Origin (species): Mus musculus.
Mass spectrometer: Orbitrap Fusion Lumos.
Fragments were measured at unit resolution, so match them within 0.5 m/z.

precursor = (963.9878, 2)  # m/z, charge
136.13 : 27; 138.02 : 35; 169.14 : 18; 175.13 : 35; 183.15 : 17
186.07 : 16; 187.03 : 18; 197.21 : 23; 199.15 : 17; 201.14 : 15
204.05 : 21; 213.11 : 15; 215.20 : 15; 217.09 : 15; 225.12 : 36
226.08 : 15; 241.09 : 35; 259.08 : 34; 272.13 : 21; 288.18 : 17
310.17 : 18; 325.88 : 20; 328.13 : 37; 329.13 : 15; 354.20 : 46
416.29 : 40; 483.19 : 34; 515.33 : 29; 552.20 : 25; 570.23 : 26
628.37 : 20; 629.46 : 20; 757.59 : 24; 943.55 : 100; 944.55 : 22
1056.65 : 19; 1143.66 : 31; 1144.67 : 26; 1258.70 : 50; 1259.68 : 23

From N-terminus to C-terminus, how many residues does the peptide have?
The peptide has 17 residues.

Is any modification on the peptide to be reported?
Modified: yes (ammonia loss on the N-terminus).

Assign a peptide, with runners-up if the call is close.
(-17.03)-QLEESVDSLGEELVQLR, 0.99

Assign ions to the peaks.
175.13: y1; 197.21: a2; 225.12: b2; 288.18: y2; 354.20: b3; 416.29: y3; 483.19: b4; 515.33: y4; 552.20: b5-H2O; 570.23: b5; 628.37: y5; 757.59: y6; 943.55: y8; 944.55: y8 iso1; 1056.65: y9; 1143.66: y10; 1144.67: y10 iso1; 1258.70: y11; 1259.68: y11 iso1